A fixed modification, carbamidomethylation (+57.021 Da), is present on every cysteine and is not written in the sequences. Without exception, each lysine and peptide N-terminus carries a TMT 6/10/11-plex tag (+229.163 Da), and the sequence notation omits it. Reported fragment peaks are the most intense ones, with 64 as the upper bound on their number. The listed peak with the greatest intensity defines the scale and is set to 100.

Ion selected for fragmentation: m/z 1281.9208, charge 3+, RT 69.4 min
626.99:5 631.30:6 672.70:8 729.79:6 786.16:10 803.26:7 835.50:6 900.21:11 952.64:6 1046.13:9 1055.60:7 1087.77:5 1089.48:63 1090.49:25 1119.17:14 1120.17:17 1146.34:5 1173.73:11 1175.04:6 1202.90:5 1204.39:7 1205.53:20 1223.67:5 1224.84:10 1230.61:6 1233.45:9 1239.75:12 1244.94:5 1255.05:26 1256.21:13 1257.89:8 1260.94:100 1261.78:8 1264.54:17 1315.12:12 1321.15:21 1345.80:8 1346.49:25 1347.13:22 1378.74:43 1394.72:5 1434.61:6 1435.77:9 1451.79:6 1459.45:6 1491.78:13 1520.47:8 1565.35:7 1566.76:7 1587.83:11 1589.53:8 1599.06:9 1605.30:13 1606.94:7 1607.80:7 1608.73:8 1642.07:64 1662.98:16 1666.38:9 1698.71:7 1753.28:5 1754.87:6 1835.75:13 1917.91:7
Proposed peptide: M[Dioxidation]MLPPECSHLLVEEYM[Oxidation]GDTEDPETLQAQFR
Reliability: 0.25
Could also be: MM[Dioxidation]LPPECSHLLVEEYM[Oxidation]GDTEDPETLQAQFR, probability 0.15
The site of the modification is ambiguous.
Precursor neutral mass: 3842.741 Da
Ion assignments (first sequence): 631.30 = y5-H2O, 672.70 = b9++, 786.16 = b11++, 835.50 = b12++, 900.21 = b13++, 1046.13 = b15++, 1089.48 = y9, 1090.49 = y9 M+1, 1205.53 = b18++, 1434.61 = y12, 1606.94 = y14, 1607.80 = y14 M+1, 1835.75 = b29++

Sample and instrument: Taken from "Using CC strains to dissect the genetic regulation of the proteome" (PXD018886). Taxon: Mus musculus. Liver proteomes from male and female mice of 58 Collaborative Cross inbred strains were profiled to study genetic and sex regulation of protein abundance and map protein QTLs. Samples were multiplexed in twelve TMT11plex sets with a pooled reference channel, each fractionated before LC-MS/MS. Sample conditions: material: liver; strain: Collaborative Cross inbred strains (mixed); mixed: 10 Collaborative Cross mice of both sexes plus pooled reference channel. Cleaved with trypsin. Run on Orbitrap Fusion Lumos, fragmented with CID. Fragment m/z values are accurate only to about 0.5.